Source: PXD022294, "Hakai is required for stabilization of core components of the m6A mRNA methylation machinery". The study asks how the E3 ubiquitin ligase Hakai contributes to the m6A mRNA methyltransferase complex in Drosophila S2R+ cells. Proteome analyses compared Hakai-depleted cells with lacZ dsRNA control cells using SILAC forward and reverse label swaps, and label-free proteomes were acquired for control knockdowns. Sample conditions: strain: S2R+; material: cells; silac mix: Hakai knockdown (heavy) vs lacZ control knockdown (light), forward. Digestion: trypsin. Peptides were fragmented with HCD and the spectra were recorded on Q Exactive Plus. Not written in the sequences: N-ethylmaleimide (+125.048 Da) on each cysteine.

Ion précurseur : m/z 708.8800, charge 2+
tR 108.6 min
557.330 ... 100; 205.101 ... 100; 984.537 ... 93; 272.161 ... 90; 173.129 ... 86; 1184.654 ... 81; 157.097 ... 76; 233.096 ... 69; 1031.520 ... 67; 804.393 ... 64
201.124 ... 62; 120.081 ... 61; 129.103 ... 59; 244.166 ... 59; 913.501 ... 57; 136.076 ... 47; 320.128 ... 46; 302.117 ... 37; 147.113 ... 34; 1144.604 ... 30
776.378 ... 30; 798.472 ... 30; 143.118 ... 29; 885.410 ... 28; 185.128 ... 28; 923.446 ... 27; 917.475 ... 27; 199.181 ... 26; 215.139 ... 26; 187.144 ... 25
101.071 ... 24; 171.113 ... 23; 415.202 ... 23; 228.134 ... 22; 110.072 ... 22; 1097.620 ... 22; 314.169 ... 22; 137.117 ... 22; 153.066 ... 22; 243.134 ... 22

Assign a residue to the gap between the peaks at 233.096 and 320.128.
It works out to 87.032, which fits serine (S) (residue mass 87.032).

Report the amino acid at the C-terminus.
Lysine [K].

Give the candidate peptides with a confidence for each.
TMSLADLQPALEK
Match probability: 0.90
Not ruled out: none found

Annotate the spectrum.
101.071 [imm. Q], 129.103 [y1-H2O], 147.113 [y1], 205.101 [a2], 233.096 [b2], 272.161 [int(SLA)], 302.117 [b3-H2O], 314.169 [int(ALE)], 320.128 [b3], 415.202 [b4-H2O], 557.330 [y5], 798.472 [y7], 913.501 [y8], 984.537 [y9], 1097.620 [y10], 1184.654 [y11]

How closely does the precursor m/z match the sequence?
Since the calculated m/z is 708.8738, the error works out to +8.8 ppm.

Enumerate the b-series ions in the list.
b2 and b3.

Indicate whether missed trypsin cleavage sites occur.
Zero.